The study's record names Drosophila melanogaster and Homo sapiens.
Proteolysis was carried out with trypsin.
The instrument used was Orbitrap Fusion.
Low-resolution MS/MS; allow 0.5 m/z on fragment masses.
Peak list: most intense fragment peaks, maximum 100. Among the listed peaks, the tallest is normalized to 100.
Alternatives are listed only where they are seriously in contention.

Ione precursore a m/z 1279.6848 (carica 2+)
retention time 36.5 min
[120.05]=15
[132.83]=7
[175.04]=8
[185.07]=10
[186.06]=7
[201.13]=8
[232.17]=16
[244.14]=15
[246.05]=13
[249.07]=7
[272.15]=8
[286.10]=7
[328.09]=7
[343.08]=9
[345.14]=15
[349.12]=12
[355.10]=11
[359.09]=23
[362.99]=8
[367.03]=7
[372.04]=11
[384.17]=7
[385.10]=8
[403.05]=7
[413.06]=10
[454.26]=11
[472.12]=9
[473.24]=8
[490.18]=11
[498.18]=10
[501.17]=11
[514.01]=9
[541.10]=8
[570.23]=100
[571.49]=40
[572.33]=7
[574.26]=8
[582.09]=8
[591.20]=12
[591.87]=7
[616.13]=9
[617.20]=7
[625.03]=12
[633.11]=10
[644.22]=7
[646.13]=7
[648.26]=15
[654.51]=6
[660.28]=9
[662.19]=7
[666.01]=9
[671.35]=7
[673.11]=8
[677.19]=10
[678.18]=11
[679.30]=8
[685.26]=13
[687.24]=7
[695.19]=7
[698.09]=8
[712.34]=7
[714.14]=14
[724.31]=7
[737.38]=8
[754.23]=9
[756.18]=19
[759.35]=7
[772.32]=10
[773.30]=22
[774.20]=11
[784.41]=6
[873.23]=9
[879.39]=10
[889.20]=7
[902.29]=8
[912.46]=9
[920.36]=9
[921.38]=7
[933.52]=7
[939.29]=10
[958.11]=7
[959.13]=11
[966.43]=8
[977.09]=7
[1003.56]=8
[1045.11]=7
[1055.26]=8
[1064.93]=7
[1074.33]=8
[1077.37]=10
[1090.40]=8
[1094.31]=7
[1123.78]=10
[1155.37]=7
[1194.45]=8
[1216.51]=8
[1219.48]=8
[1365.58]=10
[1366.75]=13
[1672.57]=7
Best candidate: TFLNDSLFVGVPINEQTIPGAIGR 99%
Mods: none | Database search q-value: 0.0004 | Observed mass: 2557.355 Da | Stretches of unproven order: T1-F2, L3-D5, L7-V11, P12-E15, T17-I18, G20-A21
Fragment annotation: y1 (175.04), y2 (232.17), y3 (345.14), y5 (473.24), y6 (570.23), y8 (784.41), y9 (912.46), y13 (1365.58), b2 (249.07), b5 (591.20), b6 (678.18), y3-NH3 (328.09), b5-NH3 (574.26), b6-H2O (660.28), b7-H2O (773.30), b8-H2O (920.36), b10-NH3 (1077.37), imm. F (120.05)